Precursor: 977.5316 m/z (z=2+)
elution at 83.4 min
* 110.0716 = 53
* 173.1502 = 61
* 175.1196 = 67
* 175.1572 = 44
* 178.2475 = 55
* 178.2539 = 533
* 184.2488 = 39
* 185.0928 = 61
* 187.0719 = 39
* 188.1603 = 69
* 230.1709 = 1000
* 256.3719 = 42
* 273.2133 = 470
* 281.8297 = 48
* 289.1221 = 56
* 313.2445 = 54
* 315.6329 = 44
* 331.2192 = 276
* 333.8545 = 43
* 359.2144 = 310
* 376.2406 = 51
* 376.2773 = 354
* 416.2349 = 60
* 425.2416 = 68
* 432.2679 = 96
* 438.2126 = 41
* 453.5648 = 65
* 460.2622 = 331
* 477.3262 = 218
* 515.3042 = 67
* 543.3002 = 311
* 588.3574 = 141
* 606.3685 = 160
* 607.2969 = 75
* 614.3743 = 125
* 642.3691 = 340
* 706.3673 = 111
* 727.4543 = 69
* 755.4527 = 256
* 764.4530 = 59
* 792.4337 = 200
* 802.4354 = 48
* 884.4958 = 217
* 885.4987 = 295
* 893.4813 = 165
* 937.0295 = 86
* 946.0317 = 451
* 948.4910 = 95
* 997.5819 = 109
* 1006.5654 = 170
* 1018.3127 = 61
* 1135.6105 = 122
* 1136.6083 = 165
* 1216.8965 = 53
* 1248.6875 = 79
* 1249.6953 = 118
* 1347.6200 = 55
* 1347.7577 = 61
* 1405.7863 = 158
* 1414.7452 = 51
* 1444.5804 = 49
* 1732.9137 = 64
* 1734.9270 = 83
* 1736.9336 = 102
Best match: (+229.16)-ETM(+15.99)VIELTGEETK(+229.16)
Confidence: secure, 99%
Precursor mass error: +5.3 ppm; Share of listed intensity explained: 58%; Cleavages seen: 11 of 12; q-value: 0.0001; From protein: Acetolactate synthase small subunit (Dhaf_3616, B8FQU6); Observed mass: 1953.049 Da; Residues the ladder does not order: G9-E10
Matched peaks: 230.1709 intact tag | 376.2773 y1 | 642.3691 b4-CH4SO | 460.2622 b2 | 543.3002 b3-CH4SO | 359.2144 b1 | 331.2192 a1 | 755.4527 b5-CH4SO | 477.3262 y2 | 884.4958 b6-CH4SO | 792.4337 y5 | 1006.5654 y7 | 893.4813 y6 | 1136.6083 y8 iso1 | 606.3685 y3 | 588.3574 y3-H2O | 1135.6105 y8 | 1249.6953 y9 iso1 | 706.3673 b4 | 997.5819 b7-CH4SO | 432.2679 a2 | 948.4910 b6 | 1248.6875 y9 | 607.2969 b3 | 1347.7577 y10

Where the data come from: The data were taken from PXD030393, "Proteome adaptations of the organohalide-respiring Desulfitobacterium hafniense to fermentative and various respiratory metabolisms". Organism of origin: Desulfitobacterium hafniense DCB-2. Recorded for this sample: strain: DCB-2; material: cells; extract: OFF-Gel peptide fraction; fraction: 01. Cleaved with trypsin. Fragmentation by HCD; spectra measured on Orbitrap Fusion Lumos.